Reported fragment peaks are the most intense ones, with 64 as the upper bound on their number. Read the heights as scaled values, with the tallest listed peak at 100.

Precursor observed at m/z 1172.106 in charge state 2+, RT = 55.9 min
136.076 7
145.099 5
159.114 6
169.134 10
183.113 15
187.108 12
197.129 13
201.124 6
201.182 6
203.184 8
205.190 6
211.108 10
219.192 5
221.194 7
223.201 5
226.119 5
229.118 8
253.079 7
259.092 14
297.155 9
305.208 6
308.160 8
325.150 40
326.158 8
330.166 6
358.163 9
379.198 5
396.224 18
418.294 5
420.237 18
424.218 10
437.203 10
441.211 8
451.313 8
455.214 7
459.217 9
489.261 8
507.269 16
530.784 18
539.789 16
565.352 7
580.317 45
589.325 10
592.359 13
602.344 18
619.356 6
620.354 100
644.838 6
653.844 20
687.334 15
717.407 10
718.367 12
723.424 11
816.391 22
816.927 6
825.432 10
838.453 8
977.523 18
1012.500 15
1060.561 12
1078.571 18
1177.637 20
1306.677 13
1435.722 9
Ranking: {"(itraq8)-DSLPPYTVEELTFAGVSVD": "99%"}
Elemental formula: C99[13C]7H163N22[15N]O36; Explained intensity: 38%; Backbone bonds with an ion: 9 of 18; Measured neutral mass: 2342.197 Da
Identified fragments:
136.076 7 imm(Y)
145.099 5 n/a
159.114 6 n/a
169.134 10 n/a
183.113 15 n/a
187.108 12 n/a
197.129 13 n/a
201.124 6 n/a
201.182 6 n/a
203.184 8 n/a
205.190 6 n/a
211.108 10 n/a
219.192 5 n/a
221.194 7 n/a
223.201 5 n/a
226.119 5 n/a
229.118 8 n/a
253.079 7 n/a
259.092 14 n/a
297.155 9 n/a
305.208 6 n/a
308.160 8 n/a
325.150 40 n/a
326.158 8 n/a
330.166 6 internal TVE
358.163 9 internal VEE
379.198 5 n/a
396.224 18 n/a
418.294 5 n/a
420.237 18 b1
424.218 10 n/a
437.203 10 n/a
441.211 8 n/a
451.313 8 n/a
455.214 7 n/a
459.217 9 n/a
489.261 8 b2-H2O
507.269 16 b2
530.784 18 n/a
539.789 16 n/a
565.352 7 n/a
580.317 45 n/a
589.325 10 n/a
592.359 13 a3
602.344 18 b3-H2O
619.356 6 n/a
620.354 100 b3
644.838 6 n/a
653.844 20 n/a
687.334 15 internal PPYTVE
717.407 10 b4
718.367 12 n/a
723.424 11 n/a
816.391 22 n/a
816.927 6 n/a
825.432 10 n/a
838.453 8 n/a
977.523 18 b6
1012.500 15 n/a
1060.561 12 b7-H2O
1078.571 18 b7
1177.637 20 b8
1306.677 13 b9
1435.722 9 b10

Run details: This sample is of Penaeus vannamei origin. Hepatopancreas protein extraction, iTRAQ labelling of pooled subgroups (3 per group), LC-MS/MS on a Q Exactive HF. The sample: material: hepatopancreas; treatment: white spot syndrome virus infection; time: 12 h post infection. The digesting enzyme was trypsin. Analysis was carried out on Q Exactive HF.